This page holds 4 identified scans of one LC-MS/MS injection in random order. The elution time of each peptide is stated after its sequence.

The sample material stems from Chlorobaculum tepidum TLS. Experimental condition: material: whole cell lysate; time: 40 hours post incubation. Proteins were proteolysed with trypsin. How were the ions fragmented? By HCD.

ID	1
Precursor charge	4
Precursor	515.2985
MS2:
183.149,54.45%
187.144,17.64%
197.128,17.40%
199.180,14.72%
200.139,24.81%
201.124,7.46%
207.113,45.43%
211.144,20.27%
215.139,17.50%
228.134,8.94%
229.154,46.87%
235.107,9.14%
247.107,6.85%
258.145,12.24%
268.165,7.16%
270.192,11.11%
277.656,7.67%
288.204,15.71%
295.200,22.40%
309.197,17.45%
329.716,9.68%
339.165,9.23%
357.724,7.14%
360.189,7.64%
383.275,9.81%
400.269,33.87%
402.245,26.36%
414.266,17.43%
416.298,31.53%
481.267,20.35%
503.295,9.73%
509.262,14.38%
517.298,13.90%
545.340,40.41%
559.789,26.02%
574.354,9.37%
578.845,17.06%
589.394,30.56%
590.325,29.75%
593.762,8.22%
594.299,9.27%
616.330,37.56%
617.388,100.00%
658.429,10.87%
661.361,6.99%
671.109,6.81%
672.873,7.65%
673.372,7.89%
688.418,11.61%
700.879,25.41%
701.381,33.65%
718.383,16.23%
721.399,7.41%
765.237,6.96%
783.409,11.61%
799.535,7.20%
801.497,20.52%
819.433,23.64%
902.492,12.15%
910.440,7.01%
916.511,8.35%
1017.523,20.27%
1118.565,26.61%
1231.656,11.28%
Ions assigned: 288.204 [y2] | 416.298 [y3] | 545.340 [y4] | 658.429 [y5] | 329.716 [y5²⁺] | 902.492 [y7] | 1017.523 [y8] | 509.262 [y8²⁺] | 1118.565 [y9] | 559.789 [y9²⁺] | 1231.656 [y10] | 616.330 [y10²⁺] | 672.873 [y11²⁺] | 721.399 [y12²⁺] | 481.267 [y12³⁺] | 270.192 [b2] | 383.275 [b3] | 617.388 [b5] | 309.197 [b5²⁺] | 357.724 [b6²⁺] | 414.266 [b7²⁺] | 578.845 [b10²⁺] | 700.879 [b12²⁺] | 200.139 [y3-NH3²⁺] | 589.394 [a5] | 183.149 [int. IP-CO] | 187.144 [int. LT-CO] | 197.128 [int. LT-H2O] | 211.144 [int. IP] | 215.139 [int. LT] | 258.145 [int. EK] | 673.372 [y11²⁺ M+1] | 701.381 [b12²⁺ M+1]
Possible peptides:
#1 IRIPHPILTDEDLEKIR (99%)
Elution time: 149.8 minutes

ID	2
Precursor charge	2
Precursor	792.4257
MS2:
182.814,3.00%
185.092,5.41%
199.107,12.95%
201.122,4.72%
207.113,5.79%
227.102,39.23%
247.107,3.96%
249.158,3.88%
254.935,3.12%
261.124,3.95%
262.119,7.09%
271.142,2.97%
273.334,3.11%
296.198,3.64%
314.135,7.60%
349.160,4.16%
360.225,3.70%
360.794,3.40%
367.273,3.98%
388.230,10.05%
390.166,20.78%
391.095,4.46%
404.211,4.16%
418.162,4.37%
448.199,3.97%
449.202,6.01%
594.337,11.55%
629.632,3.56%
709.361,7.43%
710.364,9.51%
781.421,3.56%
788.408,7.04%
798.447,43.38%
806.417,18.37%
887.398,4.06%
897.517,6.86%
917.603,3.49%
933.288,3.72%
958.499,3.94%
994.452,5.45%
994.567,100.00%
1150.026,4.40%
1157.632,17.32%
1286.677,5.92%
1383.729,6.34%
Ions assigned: 388.230 [y3] | 798.447 [y7] | 897.517 [y8] | 994.567 [y9] | 1157.632 [y10] | 1286.677 [y11] | 1383.729 [y12] | 201.122 [b2] | 781.421 [y7-NH3] | 185.092 [int. SP] | 199.107 [int. PE-CO] | 227.102 [int. PE] | 261.124 [int. YP] | 296.198 [int. VPV] | 314.135 [int. SPE] | 390.166 [int. PEY]
Possible peptides:
#1 ISPEYPVPVVDVNR (99%)
Elution time: 118.7 minutes

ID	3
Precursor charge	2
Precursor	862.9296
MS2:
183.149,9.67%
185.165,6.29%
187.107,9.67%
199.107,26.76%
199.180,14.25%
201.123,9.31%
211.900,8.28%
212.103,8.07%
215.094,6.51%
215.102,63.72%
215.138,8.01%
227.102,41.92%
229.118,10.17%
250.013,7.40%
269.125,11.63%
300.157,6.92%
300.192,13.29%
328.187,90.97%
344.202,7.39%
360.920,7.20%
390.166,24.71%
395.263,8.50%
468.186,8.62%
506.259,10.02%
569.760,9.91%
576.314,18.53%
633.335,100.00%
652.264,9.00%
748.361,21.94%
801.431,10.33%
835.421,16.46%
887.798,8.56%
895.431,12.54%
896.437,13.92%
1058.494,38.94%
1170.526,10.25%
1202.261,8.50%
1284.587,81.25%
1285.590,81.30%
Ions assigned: 576.314 [y5] | 633.335 [y6] | 748.361 [y7] | 895.431 [y8] | 1058.494 [y9] | 1284.587 [y11] | 215.102 [b2] | 328.187 [b3] | 201.123 [y2-NH3] | 187.107 [a2] | 300.192 [a3] | 199.107 [int. PE-CO] | 212.103 [int. PN] | 227.102 [int. PE] | 229.118 [int. DI] | 269.125 [int. GPN] | 390.166 [int. PEY] | 652.264 [int. PEYFD] | 896.437 [y8 M+1] | 1285.590 [y11 M+1]
Possible peptides:
#1 VDIIPEYFDGPNFAK (99%)
Elution time: 150.8 minutes

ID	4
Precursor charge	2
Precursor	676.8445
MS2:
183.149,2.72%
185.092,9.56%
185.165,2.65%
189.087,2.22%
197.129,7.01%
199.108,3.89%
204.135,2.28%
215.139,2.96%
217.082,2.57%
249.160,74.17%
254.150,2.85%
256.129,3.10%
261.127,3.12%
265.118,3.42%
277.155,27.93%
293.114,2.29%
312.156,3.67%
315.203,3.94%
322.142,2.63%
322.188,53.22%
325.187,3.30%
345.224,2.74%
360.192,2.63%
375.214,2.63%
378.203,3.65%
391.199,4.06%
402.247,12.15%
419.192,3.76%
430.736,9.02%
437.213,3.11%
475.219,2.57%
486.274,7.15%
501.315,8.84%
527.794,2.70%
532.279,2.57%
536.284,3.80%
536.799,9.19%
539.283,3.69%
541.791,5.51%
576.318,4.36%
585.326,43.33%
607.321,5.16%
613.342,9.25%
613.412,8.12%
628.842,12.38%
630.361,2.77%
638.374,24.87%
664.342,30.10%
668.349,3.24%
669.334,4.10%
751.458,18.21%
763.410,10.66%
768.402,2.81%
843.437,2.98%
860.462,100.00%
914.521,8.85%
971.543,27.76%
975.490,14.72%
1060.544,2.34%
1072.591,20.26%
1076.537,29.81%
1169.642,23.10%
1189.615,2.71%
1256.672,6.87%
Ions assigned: 322.188 [y2] | 437.213 [y3] | 536.284 [y4] | 607.321 [y5] | 664.342 [y6] | 763.410 [y7] | 860.462 [y8] | 430.736 [y8²⁺] | 975.490 [y9] | 1076.537 [y10] | 1189.615 [y11] | 277.155 [b2] | 378.203 [b3] | 843.437 [y8-NH3] | 360.192 [b3-H2O] | 475.219 [b4-H2O] | 249.160 [a2] | 189.087 [int. TD-CO] | 197.129 [int. PV] | 215.139 [int. LT] | 217.082 [int. TD] | 254.150 [int. PVG] | 312.156 [int. DPV] | 325.187 [int. PVGA] | 539.283 [int. PVGAVD]
Possible peptides:
#1 YLTDPVGAVDFR (99%)
Elution time: 121.2 minutes